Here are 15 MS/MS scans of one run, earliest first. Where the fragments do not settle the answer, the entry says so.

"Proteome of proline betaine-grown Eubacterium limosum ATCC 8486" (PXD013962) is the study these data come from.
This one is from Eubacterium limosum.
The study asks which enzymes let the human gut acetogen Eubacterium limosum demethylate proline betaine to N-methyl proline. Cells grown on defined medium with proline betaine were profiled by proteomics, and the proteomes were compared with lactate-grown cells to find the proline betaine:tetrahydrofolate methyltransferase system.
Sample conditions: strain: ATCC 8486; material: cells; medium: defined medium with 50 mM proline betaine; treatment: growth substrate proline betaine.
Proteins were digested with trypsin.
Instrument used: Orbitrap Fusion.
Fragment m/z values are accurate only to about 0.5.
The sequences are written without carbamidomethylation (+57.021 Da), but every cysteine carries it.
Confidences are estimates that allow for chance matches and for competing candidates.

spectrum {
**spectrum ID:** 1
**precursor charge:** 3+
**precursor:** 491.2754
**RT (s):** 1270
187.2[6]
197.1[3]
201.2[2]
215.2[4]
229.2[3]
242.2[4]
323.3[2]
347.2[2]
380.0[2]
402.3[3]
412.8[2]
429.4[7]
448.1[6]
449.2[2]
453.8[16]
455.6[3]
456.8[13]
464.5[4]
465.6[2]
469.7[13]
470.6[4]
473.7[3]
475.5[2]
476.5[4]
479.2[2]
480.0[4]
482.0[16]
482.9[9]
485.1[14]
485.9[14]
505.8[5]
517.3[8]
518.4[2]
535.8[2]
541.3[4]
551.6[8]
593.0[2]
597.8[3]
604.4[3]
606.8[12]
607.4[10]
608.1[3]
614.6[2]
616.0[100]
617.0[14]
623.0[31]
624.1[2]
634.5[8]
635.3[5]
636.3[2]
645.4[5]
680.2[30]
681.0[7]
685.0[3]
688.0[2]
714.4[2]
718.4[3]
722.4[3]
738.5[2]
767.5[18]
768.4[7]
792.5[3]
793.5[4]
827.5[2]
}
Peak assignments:
616.0  y10²⁺
680.2  y11²⁺
453.8  y11³⁺
469.7  b8-H2O²⁺ or b8-NH3²⁺
606.8  y10-H2O²⁺
517.3  y4
551.6  y9²⁺
429.4  y7²⁺
645.4  y5
242.2  b2
402.3  y3
535.8  b9²⁺
518.4  y4 13C
827.5  b7
714.4  b6
First choice: LKEDEVLKDNIR (very strong)

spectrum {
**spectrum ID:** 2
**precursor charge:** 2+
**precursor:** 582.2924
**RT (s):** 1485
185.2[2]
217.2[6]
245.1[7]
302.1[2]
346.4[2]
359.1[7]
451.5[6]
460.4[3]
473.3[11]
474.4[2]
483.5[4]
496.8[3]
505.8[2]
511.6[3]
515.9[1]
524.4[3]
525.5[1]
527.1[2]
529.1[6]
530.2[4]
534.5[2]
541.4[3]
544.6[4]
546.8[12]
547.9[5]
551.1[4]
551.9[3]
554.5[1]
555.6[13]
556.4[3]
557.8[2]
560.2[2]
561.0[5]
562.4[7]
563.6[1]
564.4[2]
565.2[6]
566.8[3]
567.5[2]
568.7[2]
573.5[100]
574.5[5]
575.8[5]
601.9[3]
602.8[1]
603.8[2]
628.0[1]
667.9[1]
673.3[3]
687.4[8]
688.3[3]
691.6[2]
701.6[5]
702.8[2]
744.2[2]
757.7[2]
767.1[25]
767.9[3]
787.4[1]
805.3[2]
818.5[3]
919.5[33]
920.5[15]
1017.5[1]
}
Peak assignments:
573.5  precursor-H2O²⁺
919.5  y8
920.5  y8 13C
473.3  y4
687.4  y6
359.1  y3
217.2  a2
688.3  y6 13C
818.5  y7
673.3  b6-H2O
560.2  b5-H2O
805.3  b7
474.4  y4 13C
787.4  b7-H2O
First choice: IMTMTINPDK (very strong)

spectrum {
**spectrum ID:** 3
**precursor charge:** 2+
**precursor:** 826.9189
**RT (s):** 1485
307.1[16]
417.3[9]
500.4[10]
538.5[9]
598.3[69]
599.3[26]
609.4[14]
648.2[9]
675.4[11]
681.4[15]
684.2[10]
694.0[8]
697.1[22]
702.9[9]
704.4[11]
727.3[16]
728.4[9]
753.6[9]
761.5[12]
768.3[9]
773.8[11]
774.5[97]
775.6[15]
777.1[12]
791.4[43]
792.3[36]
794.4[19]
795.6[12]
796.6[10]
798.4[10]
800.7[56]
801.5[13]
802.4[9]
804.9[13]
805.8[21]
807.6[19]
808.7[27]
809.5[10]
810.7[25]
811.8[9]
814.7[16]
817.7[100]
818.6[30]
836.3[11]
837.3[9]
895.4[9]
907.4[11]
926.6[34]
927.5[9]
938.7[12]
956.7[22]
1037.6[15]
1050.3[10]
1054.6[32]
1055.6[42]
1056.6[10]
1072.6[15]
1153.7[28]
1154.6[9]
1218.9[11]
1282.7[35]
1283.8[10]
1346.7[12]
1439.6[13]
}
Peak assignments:
817.7  precursor-H2O²⁺
598.3  y4
1055.6  b11
1282.7  y11
926.6  y8
1054.6  y9
1153.7  y10
956.7  b10
727.3  b7
307.1  y2
1037.6  b11-H2O
1346.7  b13
938.7  b10-H2O
1283.8  y11 13C
1056.6  b11 13C
500.4  b5
1154.6  y10 13C
927.5  y8 13C
728.4  b7 13C
417.3  y3-H2O
768.3  y6
First choice: ITGVEVQTGAVYQCK (very strong)

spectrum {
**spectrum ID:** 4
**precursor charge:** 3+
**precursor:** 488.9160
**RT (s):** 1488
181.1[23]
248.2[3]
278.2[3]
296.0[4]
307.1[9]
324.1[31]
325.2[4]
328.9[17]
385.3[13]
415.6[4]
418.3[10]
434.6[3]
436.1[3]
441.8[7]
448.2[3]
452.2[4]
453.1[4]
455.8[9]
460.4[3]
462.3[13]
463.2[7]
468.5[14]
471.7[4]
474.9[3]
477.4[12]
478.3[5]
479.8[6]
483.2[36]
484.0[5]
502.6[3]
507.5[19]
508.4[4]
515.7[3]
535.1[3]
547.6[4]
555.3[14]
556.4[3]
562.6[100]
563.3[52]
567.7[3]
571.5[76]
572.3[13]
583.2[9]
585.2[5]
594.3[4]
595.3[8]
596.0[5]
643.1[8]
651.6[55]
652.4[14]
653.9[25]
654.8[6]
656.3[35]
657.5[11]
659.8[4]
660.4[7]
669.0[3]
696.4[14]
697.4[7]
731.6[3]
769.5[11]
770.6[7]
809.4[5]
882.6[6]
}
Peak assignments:
562.6  y10-H2O²⁺
571.5  y10²⁺
651.6  y11²⁺
483.2  precursor-H2O³⁺
656.3  y6
324.1  b2
181.1  y3²⁺
507.5  y9²⁺
328.9  y6²⁺
696.4  b5
555.3  y5
385.3  y7²⁺
769.5  y7
657.5  y6 13C
418.3  y4
583.2  b4
455.8  b7²⁺
697.4  b5 13C
441.8  y8²⁺
882.6  y8
809.4  b6
452.2  b3
556.4  y5 13C
248.2  y2
First choice: YCQMLITHGLTK (very strong)

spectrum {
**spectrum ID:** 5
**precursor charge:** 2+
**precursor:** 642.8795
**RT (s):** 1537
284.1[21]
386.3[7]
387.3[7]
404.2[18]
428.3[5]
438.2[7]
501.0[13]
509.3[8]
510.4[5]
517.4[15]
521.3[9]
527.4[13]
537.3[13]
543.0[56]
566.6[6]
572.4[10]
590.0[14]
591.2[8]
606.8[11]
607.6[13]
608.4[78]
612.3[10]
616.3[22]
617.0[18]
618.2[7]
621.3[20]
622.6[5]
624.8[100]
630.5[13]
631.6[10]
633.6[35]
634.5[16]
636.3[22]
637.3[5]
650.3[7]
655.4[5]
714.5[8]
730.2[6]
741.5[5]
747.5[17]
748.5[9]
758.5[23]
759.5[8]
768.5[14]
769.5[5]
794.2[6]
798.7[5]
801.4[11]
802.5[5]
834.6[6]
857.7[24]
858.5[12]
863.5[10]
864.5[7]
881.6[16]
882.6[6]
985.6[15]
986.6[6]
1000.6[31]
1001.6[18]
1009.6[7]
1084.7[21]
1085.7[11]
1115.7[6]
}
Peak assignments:
543.0  y9²⁺
633.6  precursor-H2O²⁺
857.7  y7
758.5  y6
1084.7  y9
404.2  y3
881.6  b8
517.4  y4
985.6  y8
768.5  b7
527.4  b5
630.5  y5
858.5  y7 13C
1085.7  y9 13C
863.5  b8-H2O
509.3  b5-H2O
759.5  y6 13C
386.3  y3-H2O
1009.6  b9
882.6  b8 13C
986.6  y8 13C
655.4  b6
741.5  y6-NH3
428.3  b4
769.5  b7 13C
First choice: TVVQVQIIQEK (very strong)

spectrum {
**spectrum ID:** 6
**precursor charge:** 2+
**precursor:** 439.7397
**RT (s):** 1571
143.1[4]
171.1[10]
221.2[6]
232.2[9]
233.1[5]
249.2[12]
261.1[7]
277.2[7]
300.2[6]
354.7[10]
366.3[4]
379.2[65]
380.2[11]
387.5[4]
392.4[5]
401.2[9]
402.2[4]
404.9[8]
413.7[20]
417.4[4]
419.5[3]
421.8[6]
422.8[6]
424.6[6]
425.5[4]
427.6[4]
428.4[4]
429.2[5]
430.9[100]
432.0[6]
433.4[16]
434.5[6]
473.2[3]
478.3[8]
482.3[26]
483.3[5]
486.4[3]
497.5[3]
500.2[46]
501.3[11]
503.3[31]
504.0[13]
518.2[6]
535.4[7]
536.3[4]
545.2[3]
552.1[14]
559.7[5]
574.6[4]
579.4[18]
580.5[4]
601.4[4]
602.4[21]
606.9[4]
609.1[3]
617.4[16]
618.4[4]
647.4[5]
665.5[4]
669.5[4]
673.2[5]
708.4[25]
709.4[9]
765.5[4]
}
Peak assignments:
430.9  precursor-H2O²⁺
379.2  y3
500.2  b5
482.3  b5-H2O
708.4  y6
579.4  y5
501.3  b5 13C
380.2  y3 13C
171.1  b2
354.7  y6²⁺
232.2  y2
401.2  b4
709.4  y6 13C
478.3  y4
300.2  b3
483.3  b5-H2O 13C
647.4  b6
143.1  a2
580.5  y5 13C
First choice: GIETVFGR (very strong)

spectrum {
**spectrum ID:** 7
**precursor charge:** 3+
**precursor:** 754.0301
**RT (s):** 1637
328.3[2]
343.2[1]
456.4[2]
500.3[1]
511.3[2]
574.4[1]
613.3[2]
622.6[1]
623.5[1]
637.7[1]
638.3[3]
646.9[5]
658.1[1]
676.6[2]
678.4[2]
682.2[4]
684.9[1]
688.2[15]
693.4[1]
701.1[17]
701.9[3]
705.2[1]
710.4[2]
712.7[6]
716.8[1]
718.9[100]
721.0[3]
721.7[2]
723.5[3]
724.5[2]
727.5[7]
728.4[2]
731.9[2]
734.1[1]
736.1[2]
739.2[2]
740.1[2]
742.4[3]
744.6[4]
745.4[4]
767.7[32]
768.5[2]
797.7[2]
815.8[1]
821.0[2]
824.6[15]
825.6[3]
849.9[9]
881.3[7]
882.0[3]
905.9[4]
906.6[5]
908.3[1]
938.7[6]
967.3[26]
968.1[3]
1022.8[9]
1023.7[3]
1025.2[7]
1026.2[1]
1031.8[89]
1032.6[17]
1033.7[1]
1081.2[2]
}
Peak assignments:
718.9  y12²⁺
1031.8  y18²⁺
767.7  y13²⁺
967.3  y17²⁺
688.2  y18³⁺
824.6  y14²⁺
1022.8  y18-H2O²⁺ or y18-NH3²⁺
727.5  b7
938.7  y16²⁺
1081.2  y19²⁺
728.4  b7 13C
First choice: VVEGDLNPSSDTDTHLELYR (very strong)

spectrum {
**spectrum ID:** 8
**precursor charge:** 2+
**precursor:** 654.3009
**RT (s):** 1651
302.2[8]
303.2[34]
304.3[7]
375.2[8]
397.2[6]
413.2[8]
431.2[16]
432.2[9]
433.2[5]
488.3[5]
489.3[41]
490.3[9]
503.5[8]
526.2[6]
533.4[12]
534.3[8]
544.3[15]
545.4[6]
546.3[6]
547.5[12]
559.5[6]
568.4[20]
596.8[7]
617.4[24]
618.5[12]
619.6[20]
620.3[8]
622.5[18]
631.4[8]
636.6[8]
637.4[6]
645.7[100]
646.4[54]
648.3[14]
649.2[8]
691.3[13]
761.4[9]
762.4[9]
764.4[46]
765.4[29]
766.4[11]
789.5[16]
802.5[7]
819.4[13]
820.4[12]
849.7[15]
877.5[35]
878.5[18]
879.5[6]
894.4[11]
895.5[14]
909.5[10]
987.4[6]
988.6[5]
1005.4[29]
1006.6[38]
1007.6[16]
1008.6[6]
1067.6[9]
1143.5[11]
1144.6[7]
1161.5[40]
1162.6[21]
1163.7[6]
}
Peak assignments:
645.7  precursor-H2O²⁺
764.4  y6
489.3  y4
1161.5  b10
1006.6  y8
877.5  y7
303.2  y3
765.4  y6 13C
1005.4  b8
617.4  y5
1162.6  b10 13C
568.4  y9²⁺
878.5  y7 13C
1007.6  y8 13C
431.2  b4
544.3  b5
691.3  b6
819.4  b7
618.5  y5 13C
1143.5  b10-H2O
490.3  y4 13C
302.2  b3
413.2  b4-H2O
802.5  b7-NH3
596.8  y10²⁺
545.4  b5 13C
526.2  b5-H2O
987.4  b8-H2O
First choice: DGEELM[+15.9949]QWGVK (very strong)

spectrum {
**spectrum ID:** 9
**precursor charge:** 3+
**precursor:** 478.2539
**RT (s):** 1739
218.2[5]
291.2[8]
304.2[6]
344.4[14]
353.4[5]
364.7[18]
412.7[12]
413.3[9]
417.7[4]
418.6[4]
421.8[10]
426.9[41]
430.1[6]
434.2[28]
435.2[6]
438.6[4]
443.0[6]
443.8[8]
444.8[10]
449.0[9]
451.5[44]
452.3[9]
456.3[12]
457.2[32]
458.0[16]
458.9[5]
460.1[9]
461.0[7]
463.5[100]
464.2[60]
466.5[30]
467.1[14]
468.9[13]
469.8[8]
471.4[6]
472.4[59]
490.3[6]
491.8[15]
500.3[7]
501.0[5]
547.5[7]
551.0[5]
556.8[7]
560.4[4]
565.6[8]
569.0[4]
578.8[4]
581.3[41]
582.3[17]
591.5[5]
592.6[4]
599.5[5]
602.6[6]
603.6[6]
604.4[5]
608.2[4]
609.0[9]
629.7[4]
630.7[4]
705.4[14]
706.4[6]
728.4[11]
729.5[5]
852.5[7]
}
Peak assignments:
463.5  y8-H2O²⁺
581.3  y5
426.9  b7²⁺
434.2  y4
364.7  y6²⁺
582.3  y5 13C
344.4  b6-H2O²⁺
705.4  b6
412.7  y7-H2O²⁺
728.4  y6
421.8  y7²⁺
291.2  y5²⁺
852.5  b7
500.3  b8²⁺
435.2  y4 13C
490.3  b4
706.4  b6 13C
591.5  b5
353.4  b6²⁺
729.5  y6 13C
218.2  y2
551.0  b9²⁺
First choice: KFLTTNFFTDAK (very strong)

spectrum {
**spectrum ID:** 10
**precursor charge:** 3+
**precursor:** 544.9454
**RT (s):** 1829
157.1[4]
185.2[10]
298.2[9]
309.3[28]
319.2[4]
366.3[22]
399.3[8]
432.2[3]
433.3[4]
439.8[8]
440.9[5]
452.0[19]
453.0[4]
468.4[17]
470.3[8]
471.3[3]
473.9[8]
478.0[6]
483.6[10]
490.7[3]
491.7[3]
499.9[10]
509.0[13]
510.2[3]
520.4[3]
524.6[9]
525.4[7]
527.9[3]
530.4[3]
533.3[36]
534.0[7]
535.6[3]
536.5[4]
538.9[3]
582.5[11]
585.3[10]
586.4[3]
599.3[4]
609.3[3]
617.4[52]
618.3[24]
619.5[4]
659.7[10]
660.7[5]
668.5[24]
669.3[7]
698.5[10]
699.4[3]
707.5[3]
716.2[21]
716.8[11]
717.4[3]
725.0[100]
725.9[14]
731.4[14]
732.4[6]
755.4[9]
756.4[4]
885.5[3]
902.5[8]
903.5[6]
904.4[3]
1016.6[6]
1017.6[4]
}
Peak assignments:
725.0  y14²⁺
617.4  y6
309.3  y6²⁺
618.3  y6 13C
668.5  y13²⁺
366.3  y7²⁺
452.0  b9²⁺
468.4  y9²⁺
731.4  y7
509.0  b10²⁺
582.5  y11²⁺
499.9  b10-H2O²⁺
585.3  b6
185.2  b2
698.5  b7
524.6  y10²⁺
298.2  b3
755.4  b8
399.3  b4
470.3  b5
902.5  b9
439.8  y8²⁺
732.4  y7 13C
1016.6  b10
599.3  y6-H2O
319.2  y3
756.4  b8 13C
157.1  a2
433.3  y4
1017.6  b10 13C
471.3  b5 13C
699.4  b7 13C
586.4  b6 13C
520.4  y5
First choice: AILTADLGFNPSNDGK (very strong)

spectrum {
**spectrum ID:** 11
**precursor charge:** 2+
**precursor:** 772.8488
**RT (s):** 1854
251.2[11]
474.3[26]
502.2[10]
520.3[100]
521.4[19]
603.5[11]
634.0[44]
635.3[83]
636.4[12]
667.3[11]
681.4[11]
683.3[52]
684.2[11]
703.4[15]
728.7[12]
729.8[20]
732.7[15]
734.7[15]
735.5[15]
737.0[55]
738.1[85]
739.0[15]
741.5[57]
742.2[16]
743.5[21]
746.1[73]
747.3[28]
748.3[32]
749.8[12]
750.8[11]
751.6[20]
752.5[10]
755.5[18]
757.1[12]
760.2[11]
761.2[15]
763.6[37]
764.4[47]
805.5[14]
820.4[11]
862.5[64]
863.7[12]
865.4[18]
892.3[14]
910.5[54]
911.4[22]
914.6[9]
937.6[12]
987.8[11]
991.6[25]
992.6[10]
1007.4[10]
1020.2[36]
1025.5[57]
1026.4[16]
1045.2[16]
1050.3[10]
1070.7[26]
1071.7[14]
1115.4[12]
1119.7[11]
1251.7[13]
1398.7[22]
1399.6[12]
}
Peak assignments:
520.3  y4
635.3  y5
862.5  y8
1025.5  b9
910.5  b8
683.3  b5
634.0  y11²⁺
763.6  precursor-H2O²⁺
748.3  y6
991.6  y9
1398.7  b12
911.4  b8 13C
521.4  y4 13C
1026.4  b9 13C
805.5  y7
892.3  b8-H2O
1251.7  b11
1399.6  b12 13C
863.7  y8 13C
636.4  y5 13C
684.2  b5 13C
1119.7  y10
251.2  a2
1007.4  b9-H2O
992.6  y9 13C
502.2  y4-H2O
First choice: DYFQEGGIDPEFK (very strong)

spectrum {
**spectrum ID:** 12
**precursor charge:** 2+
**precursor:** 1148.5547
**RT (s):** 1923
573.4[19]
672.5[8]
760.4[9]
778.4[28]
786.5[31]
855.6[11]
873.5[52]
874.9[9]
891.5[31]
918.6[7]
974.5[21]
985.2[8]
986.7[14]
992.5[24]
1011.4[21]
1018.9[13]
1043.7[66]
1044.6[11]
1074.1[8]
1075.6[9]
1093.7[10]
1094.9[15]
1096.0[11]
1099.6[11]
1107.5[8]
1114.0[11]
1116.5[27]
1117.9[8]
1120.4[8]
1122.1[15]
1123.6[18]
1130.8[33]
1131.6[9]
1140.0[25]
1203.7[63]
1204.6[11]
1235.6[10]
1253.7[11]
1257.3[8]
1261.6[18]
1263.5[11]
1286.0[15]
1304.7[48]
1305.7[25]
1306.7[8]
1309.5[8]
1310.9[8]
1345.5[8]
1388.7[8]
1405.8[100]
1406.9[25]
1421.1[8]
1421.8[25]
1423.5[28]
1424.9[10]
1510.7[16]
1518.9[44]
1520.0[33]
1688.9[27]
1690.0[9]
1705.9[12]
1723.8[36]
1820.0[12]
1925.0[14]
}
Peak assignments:
1405.8  y14
1043.7  y11
1203.7  y12
873.5  y9
1304.7  y13
1518.9  y15
1723.8  b16
1520.0  y15 13C
786.5  y8
891.5  b8
778.4  b7
1688.9  y17
1305.7  y13 13C
1406.9  y14 13C
992.5  b9
974.5  b9-H2O
573.4  y6
1510.7  b14
986.7  y10
1925.0  b18
1820.0  y18
1705.9  b16-H2O
1204.6  y12 13C
1044.6  y11 13C
855.6  y9-H2O
1253.7  b11
1235.6  b11-H2O
1093.7  b10
1075.6  b10-H2O
1690.0  y17 13C
760.4  b7-H2O
672.5  y7
1388.7  y14-NH3
First choice: M[+15.9949]ITDMGLLTTCGLSNVSNGAPK (weak); or MITDM[+15.9949]GLLTTCGLSNVSNGAPK (very weak)

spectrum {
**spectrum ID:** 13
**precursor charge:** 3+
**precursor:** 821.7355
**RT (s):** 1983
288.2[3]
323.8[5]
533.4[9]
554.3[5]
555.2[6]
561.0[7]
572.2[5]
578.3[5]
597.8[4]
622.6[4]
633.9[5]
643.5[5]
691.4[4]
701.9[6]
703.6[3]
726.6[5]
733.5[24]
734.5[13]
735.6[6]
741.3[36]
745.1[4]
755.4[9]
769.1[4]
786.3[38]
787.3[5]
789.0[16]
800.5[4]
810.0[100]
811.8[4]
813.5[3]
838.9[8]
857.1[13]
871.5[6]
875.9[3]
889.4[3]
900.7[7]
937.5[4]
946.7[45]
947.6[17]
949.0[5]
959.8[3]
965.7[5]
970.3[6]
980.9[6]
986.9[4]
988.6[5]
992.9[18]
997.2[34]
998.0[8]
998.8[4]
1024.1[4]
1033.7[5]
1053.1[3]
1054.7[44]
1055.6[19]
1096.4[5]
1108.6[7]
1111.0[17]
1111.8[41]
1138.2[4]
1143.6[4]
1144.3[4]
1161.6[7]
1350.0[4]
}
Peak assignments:
946.7  y17²⁺
1054.7  y19²⁺
741.3  y20³⁺
997.2  y18²⁺
733.5  y7
992.9  b18-H2O²⁺ or b18-NH3²⁺
1111.0  y20²⁺
789.0  y14²⁺
857.1  b15-H2O²⁺
734.5  y7 13C
533.4  y5
554.3  b5-H2O
572.2  b5
578.3  y11²⁺
First choice: EILDTDTVEYEGHDISLAAPFK (strong)

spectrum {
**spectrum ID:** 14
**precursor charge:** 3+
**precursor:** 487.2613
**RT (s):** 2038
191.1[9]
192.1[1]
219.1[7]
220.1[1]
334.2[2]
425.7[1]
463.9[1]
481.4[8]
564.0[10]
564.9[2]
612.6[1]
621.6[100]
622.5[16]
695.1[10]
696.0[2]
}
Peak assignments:
621.6  y10²⁺
695.1  y11²⁺
564.0  y9²⁺
191.1  a2
219.1  b2
334.2  b3
First choice: AFDFEIAQILHR (strong)

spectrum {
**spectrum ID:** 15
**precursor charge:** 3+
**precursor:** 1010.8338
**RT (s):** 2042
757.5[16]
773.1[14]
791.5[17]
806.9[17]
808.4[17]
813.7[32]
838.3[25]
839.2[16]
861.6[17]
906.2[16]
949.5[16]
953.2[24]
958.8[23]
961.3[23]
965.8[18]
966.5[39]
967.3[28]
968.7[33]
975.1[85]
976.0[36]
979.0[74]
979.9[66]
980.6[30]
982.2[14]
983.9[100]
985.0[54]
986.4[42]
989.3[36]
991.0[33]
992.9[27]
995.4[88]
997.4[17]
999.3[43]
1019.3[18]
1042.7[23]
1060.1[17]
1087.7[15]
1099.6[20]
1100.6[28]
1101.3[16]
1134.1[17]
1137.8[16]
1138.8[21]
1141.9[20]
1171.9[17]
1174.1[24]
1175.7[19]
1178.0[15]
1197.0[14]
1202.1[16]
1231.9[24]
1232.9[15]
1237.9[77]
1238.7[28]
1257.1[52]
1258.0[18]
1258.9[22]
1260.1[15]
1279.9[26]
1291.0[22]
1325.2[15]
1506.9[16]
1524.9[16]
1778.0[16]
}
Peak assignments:
995.4  b19²⁺
838.3  y8-H2O or b16²⁺
1042.7  y10
791.5  b7
906.2  y18²⁺
757.5  y7
1137.8  b22²⁺
1506.9  b14
1524.9  y15
949.5  y19²⁺
First choice: DTAKDFITQLSAQSPASQVSVVSYASDSK (strong)